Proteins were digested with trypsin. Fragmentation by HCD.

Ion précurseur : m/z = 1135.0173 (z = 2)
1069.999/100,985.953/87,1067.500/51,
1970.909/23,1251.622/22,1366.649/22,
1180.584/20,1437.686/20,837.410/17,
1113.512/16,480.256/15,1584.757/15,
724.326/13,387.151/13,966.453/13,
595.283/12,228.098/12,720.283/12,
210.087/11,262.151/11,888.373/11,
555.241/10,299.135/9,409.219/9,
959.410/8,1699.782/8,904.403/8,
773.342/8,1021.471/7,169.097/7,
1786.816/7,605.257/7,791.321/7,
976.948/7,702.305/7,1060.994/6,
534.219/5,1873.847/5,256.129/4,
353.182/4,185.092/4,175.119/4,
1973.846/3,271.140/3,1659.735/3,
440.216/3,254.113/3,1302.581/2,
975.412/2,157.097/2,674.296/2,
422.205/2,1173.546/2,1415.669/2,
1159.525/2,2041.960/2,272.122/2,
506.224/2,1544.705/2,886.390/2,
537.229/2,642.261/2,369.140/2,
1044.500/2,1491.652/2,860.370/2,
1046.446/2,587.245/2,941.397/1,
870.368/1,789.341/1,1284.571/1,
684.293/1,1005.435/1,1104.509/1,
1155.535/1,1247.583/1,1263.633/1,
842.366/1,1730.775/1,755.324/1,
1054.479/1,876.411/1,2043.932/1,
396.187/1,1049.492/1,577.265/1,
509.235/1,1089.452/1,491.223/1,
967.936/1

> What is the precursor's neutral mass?
That works out to 2268.020 Da: (m/z − 1.00728) × 2.

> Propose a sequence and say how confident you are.
(+43.01)-SPAPSSDFADAITELEDAFSR [confident]

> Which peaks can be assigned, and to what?
1070.00 -> y20^2 | 985.95 -> y18^2 | 1067.50 -> y9 | 1970.91 -> y18 | 1251.62 -> y11 | 1366.65 -> y12 | 1180.58 -> y10 | 1437.69 -> y13 | 837.41 -> y7 | 480.26 -> y4 | 1584.76 -> y14 | 724.33 -> y6 | 387.15 -> internal PSSD | 966.45 -> y8 | 595.28 -> y5 | 228.10 -> b2 | 210.09 -> b2-18 | 262.15 -> y2 | 555.24 -> internal PAPSSD | 299.14 -> b3 | 409.22 -> y3 | 1699.78 -> y15 | 1021.47 -> y19^2 | 169.10 -> internal PA | 1786.82 -> y16 | 605.26 -> internal PSSDFA | 976.95 -> y18-18^2 | 1060.99 -> y20-18^2 | 534.22 -> internal PSSDF | 1873.85 -> y17 | 256.13 -> internal APS | 353.18 -> internal PAPS | 185.09 -> internal PS | 175.12 -> y1 | 271.14 -> a3 | 440.22 -> internal PAPSS | 254.11 -> internal PSS-18 | 157.10 -> internal PS-28 | 272.12 -> internal PSS | 396.19 -> b4 | 1049.49 -> y9-18 | 1089.45 -> b11

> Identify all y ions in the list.
y1, y2, y3, y4, y5, y6, y7, y8, y9, y10, y11, y12, y13, y14, y15, y16, y17, y18, y19 and y20.